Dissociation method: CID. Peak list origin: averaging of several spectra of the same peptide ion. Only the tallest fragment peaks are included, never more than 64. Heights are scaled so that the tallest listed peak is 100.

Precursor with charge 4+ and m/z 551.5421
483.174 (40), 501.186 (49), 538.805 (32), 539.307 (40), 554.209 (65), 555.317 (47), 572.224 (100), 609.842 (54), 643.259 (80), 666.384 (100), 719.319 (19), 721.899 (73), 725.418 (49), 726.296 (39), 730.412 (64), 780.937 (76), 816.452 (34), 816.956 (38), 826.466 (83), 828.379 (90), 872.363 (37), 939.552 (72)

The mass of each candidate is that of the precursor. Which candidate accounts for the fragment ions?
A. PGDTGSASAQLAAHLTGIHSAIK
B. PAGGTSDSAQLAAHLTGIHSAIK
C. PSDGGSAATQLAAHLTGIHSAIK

PSDGGSAATQLAAHLTGIHSAIK (C). Ion types: b and y; matched: 9 for A, 9 for B and 14 for C.

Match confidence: almost certain
Labelled peaks:
y5: 555.317
y7: 725.418
y8: 826.466
y9: 939.552
y10^2: 538.805
y12^2: 609.842
y13^2: 666.384
y14^2: 730.412
y15^2: 780.937
y16^2: 816.452
b6: 501.186
b7: 572.224
b8: 643.259
b10: 872.363
y14-NH3^2: 721.899
b6-H2O: 483.174
b7-H2O: 554.209
b9-H2O: 726.296
y10^2+i: 539.307
y16^2+i: 816.956